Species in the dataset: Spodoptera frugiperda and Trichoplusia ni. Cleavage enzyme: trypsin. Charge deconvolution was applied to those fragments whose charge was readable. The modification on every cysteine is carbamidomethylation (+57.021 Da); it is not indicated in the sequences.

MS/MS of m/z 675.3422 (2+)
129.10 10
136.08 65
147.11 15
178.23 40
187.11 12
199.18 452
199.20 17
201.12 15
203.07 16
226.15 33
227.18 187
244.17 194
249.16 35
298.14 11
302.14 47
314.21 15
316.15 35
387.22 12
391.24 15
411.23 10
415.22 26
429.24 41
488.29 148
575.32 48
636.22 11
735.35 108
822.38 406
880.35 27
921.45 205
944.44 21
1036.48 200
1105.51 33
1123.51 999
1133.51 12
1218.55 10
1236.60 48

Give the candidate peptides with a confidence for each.
LLSDVSCSPFPK
How sure: confident
Next best: none found

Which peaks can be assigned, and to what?
y1-H2O at 129.10; y1 at 147.11; internal-VS at 187.11; a2 at 199.18; internal-LS at 201.12; internal-SD at 203.07; y2-H2O at 226.15; b2 at 227.18; y2 at 244.17; internal-LSD-H2O at 298.14; internal-SDV at 302.14; b3 at 314.21; internal-LSD at 316.15; y3 at 391.24; b4-H2O at 411.23; internal-LSDV at 415.22; b4 at 429.24; y4 at 488.29; y5 at 575.32; y6 at 735.35; y7 at 822.38; y8 at 921.45; y9 at 1036.48; y10-H2O at 1105.51; y10 at 1123.51; y11 at 1236.60